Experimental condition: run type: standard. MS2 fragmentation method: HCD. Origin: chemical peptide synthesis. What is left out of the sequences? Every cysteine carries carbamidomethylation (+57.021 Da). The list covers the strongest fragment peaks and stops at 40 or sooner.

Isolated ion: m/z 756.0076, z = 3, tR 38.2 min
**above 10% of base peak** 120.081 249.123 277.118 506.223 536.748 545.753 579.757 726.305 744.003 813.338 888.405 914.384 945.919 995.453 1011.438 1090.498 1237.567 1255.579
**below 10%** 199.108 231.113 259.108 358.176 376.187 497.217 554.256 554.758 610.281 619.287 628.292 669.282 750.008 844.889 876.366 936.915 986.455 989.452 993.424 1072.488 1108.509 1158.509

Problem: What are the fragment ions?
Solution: y(4) 554.256, y(5) +D 669.282, y(6) +G 726.305, y(7) +S 813.338, y(8) +T 914.384, y(9) +P 1011.438, y(9)++ 506.223, y(10) +F 1158.509, y(10)++ 579.757, y(14)++ 844.889, y(15)++ +S 888.405, y(16)++ +D 945.919, y(17)++ +V 995.453, b(2) +EF 277.118, b(3) +V 376.187, b(9) 1108.509, b(9)++ 554.758, b(10) +F 1255.579, b(10)++ 628.292, y(9)-H2O 993.424, y(9)-H2O++ 497.217, y(16)-H2O++ 936.915, y(17)-H2O++ 986.455, b(2)-H2O 259.108, b(3)-H2O 358.176, b(7)-H2O 876.366, b(8)-H2O 989.452, b(9)-H2O 1090.498, b(9)-H2O++ 545.753, b(10)-H2O 1237.567, b(10)-H2O++ 619.287, a(2) 249.123, parent-H2O+++ 750.008, internal-PT 199.108, immonium F 120.081

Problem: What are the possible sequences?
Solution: EFVDSCRLTFPTSGDEYSR
Confidence in the match: 99%

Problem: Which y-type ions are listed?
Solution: y4, y5, y6, y7, y8, y9, y10, y14, y15, y16 and y17.

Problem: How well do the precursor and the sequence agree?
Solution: Calculated m/z 756.0075 implies an error of +0.1 ppm.

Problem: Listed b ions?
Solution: b2, b3, b9 and b10.

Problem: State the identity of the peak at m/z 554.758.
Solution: m/z 554.758 corresponds to b(9)++, i.e. the first 9 residues (EFVDSCRLT), charge 2+.